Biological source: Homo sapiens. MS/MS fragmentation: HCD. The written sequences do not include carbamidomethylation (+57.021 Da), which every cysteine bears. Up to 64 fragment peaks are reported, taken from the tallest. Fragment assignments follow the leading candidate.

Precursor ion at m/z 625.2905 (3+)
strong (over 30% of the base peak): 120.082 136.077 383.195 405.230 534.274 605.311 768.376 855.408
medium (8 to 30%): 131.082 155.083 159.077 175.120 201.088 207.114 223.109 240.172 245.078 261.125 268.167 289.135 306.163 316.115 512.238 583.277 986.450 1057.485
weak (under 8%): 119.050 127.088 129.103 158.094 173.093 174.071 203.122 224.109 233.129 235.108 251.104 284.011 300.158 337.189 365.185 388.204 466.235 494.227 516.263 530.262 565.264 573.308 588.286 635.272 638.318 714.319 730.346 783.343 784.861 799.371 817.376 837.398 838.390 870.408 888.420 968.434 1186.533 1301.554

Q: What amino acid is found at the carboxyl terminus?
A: Arginine (R)

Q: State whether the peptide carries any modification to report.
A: The answer is no.

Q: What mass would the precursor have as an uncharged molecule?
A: It is 1872.850 Da, since (m/z − 1.00728) × 3 gives that value.

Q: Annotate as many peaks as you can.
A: 175.120 [y1 +R]; 306.163 [y2 +M]; 405.230 [y3 +V]; 534.274 [y4 +E]; 605.311 [y5 +A]; 768.376 [y6 +Y]; 855.408 [y7 +S]; 986.450 [y8 +M]; 1057.485 [y9 +A]; 1186.533 [y10 +E]; 1301.554 [y11 +D]; 784.861 [y14++ +PGI]; 159.077 [b2 +SA]; 573.308 [b6]; 817.376 [b8 +DE]; 888.420 [b9 +A]; 158.094 [y1-NH3]; 289.135 [y2-NH3]; 388.204 [y3-NH3]; 516.263 [y4-H2O]; 588.286 [y5-NH3]; 837.398 [y7-H2O]; 838.390 [y7-NH3]; 968.434 [y8-H2O]; 799.371 [b8-H2O]; 870.408 [b9-H2O]; 131.082 [a2]; 127.088 [internal PG-CO]; 155.083 [internal PG]; 173.093 [internal EA-CO]; 201.088 [internal EA]; 207.114 [internal YA-CO]; 223.109 [internal SY-CO]; 235.108 [internal YA]; 245.078 [internal DE]; 251.104 [internal SY]; 268.167 [internal PGI]; 300.158 [internal AEV]; 316.115 [internal DEA]; 383.195 [internal PGID]; 512.238 [internal PGIDE]; 583.277 [internal PGIDEA]; 120.082 [Imm-F]; 136.077 [Imm-Y]

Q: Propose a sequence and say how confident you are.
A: SAFPGIDEAMSYAEVMR, very strong, 99%

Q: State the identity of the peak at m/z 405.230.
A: For m/z 405.230, the assignment is y3: the last 3 residues (VMR), charge 1+.

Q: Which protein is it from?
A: ATPase GET3 (GET3, O43681), residues 137 to 153.

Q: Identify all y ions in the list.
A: y1, y2, y3, y4, y5, y6, y7, y8, y9, y10, y11 and y14.

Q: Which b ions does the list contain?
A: b2, b6, b8 and b9.